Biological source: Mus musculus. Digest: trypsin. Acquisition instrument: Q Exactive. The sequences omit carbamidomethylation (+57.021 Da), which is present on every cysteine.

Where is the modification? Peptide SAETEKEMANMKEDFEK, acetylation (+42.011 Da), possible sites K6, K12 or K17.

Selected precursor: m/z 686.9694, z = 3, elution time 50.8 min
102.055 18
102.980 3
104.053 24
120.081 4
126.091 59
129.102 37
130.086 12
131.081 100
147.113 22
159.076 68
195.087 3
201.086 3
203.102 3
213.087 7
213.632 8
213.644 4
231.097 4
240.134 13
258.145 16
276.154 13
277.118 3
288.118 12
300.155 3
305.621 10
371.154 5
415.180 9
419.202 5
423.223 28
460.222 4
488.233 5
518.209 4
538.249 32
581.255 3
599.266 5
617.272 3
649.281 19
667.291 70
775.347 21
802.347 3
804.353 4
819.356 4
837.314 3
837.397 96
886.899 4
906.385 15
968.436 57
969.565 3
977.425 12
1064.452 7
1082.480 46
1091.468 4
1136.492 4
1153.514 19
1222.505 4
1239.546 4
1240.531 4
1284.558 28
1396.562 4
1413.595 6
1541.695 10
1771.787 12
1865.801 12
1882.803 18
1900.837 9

The evidence from y1+ at 147.113, y3+ at 423.223 and y4+ at 538.249 fits K12 and not K17. The evidence from y6+ at 837.397, y7+ at 968.436 and y8+ at 1082.480 fits K12 and not K6. SAETEKEMANMK(ac)EDFEK, with K12 as the site.

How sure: very high
Ions assigned: a2+ (131.081), y6+ (837.397), y5+ (667.291), b2+ (159.076), Imm-K(ac)-NH3 (126.091), y7+ (968.436), y8+ (1082.480), y1-H2O+ (129.102), y4+ (538.249), y3+ (423.223), y10+ (1284.558), Imm-M (104.053), y1+ (147.113), b7+ (775.347), y9+ (1153.514), y5-H2O+ (649.281), Imm-E (102.055), y15-H2O+ (1882.803), y2-H2O+ (258.145), b8+ (906.385), y2+ (276.154), b3+ (288.118), b9+ (977.425), y1-NH3+ (130.086), y14+ (1771.787), y12+ (1541.695), internal K(ac)ED (415.180), y15+ (1900.837), internal ET-H2O (213.087), y11+ (1413.595), b4-H2O+ (371.154), internal ETEK (488.233), y6++ (419.202), b11+ (1222.505), internal ET (231.097), y9-NH3+ (1136.492), b10+ (1091.468), b5+ (518.209), Imm-F (120.081), y11-NH3+ (1396.562), internal KEMA (460.222), internal K(ac)E (300.155), internal FE (277.118), internal AE (201.086), internal ET-CO (203.102)